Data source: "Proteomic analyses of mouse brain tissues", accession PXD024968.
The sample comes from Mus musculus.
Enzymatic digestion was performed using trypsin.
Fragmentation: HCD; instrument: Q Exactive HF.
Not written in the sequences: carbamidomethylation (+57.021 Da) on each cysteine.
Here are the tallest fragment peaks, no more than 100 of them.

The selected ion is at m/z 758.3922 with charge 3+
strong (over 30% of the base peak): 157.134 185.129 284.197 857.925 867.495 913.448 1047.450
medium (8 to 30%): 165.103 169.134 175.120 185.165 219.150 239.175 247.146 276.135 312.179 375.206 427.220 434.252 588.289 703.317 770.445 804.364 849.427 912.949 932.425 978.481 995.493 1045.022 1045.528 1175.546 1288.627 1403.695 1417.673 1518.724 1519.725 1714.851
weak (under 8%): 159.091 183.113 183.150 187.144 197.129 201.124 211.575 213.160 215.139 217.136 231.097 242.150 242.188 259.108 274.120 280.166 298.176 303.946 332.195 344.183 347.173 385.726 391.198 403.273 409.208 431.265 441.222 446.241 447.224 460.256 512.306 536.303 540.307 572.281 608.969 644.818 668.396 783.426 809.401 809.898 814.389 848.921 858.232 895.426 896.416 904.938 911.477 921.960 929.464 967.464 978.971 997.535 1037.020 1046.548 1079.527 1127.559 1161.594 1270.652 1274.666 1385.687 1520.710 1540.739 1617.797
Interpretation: ALVFQPVTELKDQTDFEHR
Probability correct: 99%
Modified residues: none
Elemental formula: C102H157N27O32
Calculated mass: 2272.1488 Da
Precursor mass error: +2.6 ppm
Explained intensity: 73%
Bonds covered: 17 of 18
Precursor neutral mass: 2272.155 Da
Stretches of unproven order: A1-L2
Peak labels:
ion	m/z
y14^2	857.93
b2	185.13
a2	157.13
b3	284.20
y15-NH3^2	913.45
y8	1047.45
y9	1175.55
y4	588.29
y16^2	995.49
int FQ	276.14
y7	932.43
y2	312.18
int VF-CO	219.15
y10	1288.63
y17^2 M+1	1045.53
y1	175.12
y14	1714.85
y15-H2O^2	912.95
int PVTE	427.22
int PV-CO	169.13
y12 M+1	1519.73
y12	1518.72
y14-H2O^2 M+1	849.43
y11	1417.67
int LV-CO	185.17
int VFQ	375.21
y6	804.36
int VF	247.15
y17^2	1045.02
y5	703.32
int PVTEL	540.31
y14-H2O^2	848.92
int PVT	298.18
int PV	197.13
y10^2	644.82
int VT	201.12
int LV	213.16
y3	441.22
int PVTELK	668.40
y13^2 M+1	809.90
a4	403.27
b4	431.27
y13^2	809.40
int PVT-H2O	280.17
int TE	231.10
y15^2	921.96
int TEL	344.18
int VT-H2O	183.11
y13	1617.80
int LK	242.19